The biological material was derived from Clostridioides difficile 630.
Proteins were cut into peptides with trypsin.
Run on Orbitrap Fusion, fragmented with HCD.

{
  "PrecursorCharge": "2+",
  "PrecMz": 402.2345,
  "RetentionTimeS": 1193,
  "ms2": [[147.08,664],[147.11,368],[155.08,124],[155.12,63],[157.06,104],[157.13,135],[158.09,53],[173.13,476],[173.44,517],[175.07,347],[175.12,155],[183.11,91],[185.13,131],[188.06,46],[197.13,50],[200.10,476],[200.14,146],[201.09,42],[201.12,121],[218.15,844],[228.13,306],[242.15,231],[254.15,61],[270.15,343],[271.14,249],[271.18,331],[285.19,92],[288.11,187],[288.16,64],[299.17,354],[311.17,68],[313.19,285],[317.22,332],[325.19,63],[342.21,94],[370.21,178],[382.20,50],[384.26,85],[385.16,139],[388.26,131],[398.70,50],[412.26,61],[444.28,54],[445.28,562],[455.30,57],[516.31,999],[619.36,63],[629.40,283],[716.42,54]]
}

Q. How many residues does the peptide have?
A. The peptide is 9 residues long.

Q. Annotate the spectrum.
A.
- 147.11: y1
- 218.15: y2
- 317.22: y3
- 445.28: y5
- 516.31: y6
- 629.40: y7
- 716.42: y8
- 175.07: b2
- 288.16: b3
- 200.14: y2-H2O
- 201.12: y2-NH3
- 157.06: b2-H2O
- 270.15: b3-H2O
- 147.08: a2
- 157.13: LA-CO internal
- 185.13: LA internal
- 200.10: AGA internal
- 228.13: GAV internal
- 242.15: LAG internal
- 299.17: AGAV internal
- 313.19: LAGA internal

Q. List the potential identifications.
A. SSLAGAVAK
Match confidence: 0.99
Not ruled out: none found

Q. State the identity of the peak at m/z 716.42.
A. Peak at m/z 716.42, assigned y8: the last 8 residues (SLAGAVAK), charge 1+.

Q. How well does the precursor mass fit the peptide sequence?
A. Calculated m/z 402.2347 implies an error of -0.5 ppm.

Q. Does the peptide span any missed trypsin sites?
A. No missed sites.

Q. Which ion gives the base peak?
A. m/z 516.31 is assigned as y6, that is, the last 6 residues (AGAVAK), charge 1+.